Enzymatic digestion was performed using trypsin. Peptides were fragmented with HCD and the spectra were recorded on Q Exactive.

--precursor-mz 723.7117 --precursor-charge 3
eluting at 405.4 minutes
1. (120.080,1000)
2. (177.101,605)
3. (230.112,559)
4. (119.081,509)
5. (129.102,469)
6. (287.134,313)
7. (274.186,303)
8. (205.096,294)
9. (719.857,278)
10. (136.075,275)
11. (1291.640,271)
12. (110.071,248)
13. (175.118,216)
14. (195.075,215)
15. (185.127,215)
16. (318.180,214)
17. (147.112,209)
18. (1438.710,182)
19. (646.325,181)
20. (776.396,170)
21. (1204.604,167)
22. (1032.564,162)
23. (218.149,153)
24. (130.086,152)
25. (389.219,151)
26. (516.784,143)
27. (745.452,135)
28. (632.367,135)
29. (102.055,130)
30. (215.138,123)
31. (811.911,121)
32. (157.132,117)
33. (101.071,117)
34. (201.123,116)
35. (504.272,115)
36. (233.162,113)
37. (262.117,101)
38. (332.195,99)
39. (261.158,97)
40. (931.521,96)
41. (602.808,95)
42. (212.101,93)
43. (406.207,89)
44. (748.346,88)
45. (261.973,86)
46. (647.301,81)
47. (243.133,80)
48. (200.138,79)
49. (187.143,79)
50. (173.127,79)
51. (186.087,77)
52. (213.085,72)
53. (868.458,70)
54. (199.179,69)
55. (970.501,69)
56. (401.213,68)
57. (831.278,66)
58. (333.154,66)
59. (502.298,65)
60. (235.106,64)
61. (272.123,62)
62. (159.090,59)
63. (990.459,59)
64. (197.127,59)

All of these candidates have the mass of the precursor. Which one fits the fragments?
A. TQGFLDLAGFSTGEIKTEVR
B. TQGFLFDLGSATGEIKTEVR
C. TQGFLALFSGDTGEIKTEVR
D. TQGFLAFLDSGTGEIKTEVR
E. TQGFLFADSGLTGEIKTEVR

Option C, TQGFLALFSGDTGEIKTEVR. The number of matched b and y ions is 13 for A, 13 for B, 20 for C, 16 for D and 13 for E.

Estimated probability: 0.99
Annotation: 101.071 is imm. Q, 102.055 is imm. E, 120.080 is imm. F, 157.132 is int(LA-CO), 175.118 is y1, 177.101 is int(GF-CO), 185.127 is int(LA), 186.087 is int(QG), 205.096 is int(GF), 212.101 is b2-H2O, 213.085 is b2-NH3, 215.138 is int(EI-CO), 230.112 is b2, 233.162 is int(FL-CO), 235.106 is int(FS), 243.133 is int(EI), 261.158 is int(FL), 274.186 is y2, 287.134 is b3, 318.180 is int(GFL), 332.195 is int(FLA), 333.154 is int(QGF), 504.272 is y4, 516.784 is y9++, 602.808 is y11++, 632.367 is y5, 646.325 is y12++, 719.857 is y13++, 745.452 is y6, 776.396 is y14++, 811.911 is y15++, 868.458 is y16++, 931.521 is y8, 970.501 is y18++, 1032.564 is y9, 1204.604 is y11, 1291.640 is y12, 1438.710 is y13